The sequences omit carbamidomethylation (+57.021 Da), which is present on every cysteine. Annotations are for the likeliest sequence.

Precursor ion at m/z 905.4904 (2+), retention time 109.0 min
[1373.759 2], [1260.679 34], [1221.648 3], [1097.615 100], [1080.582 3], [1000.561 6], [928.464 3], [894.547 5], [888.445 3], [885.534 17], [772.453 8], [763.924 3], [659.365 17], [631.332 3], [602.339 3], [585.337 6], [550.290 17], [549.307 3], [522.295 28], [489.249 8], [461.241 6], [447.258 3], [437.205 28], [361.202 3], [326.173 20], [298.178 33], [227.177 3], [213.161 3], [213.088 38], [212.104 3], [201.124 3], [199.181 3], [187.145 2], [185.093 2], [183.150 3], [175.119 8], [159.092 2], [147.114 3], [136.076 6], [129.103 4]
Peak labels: 175.12 (y1 +R), 361.20 (y2 +W), 602.34 (y4 +LQ), 659.37 (y5 +G), 772.45 (y6 +L), 885.53 (y7 +L), 1000.56 (y8 +D), 1097.62 (y9 +P), 549.31 (y9 2+), 1260.68 (y10 +Y), 1373.76 (y11 +I), 437.21 (b4), 550.29 (b5 +I), 1080.58 (y9-NH3), 522.30 (a5), 185.09 (internal PD-CO), 199.18 (internal LL-CO), 213.09 (internal PD), 227.18 (internal LL), 326.17 (internal LPD), 136.08 (Imm-Y), 159.09 (Imm-W)
Likeliest peptide: (pyro)-QLPDIYPDLLGLQWR (99%)
Calculated mass: 1808.9461 Da | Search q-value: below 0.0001 | Protein match: Uncharacterized protein C15orf39 (C15orf39, Q6ZRI6) | Protein positions: 904-918 | Species: Homo sapiens | Observed mass: 1808.966 Da | Order taken from the database: Q1-D4, L12-Q13

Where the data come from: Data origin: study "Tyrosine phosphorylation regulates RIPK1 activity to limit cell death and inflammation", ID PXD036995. Derived from Homo sapiens. Experimental condition: strain: HEK293T; material: cells; genotype: overexpression of Flag-tagged human RIPK1; treatment: anti-Flag pull-down of Flag-RIPK1; extract: anti-Flag immunoprecipitate, in-gel tryptic digest. The digest was prepared with trypsin. Spectra were recorded on Orbitrap Fusion using HCD fragmentation.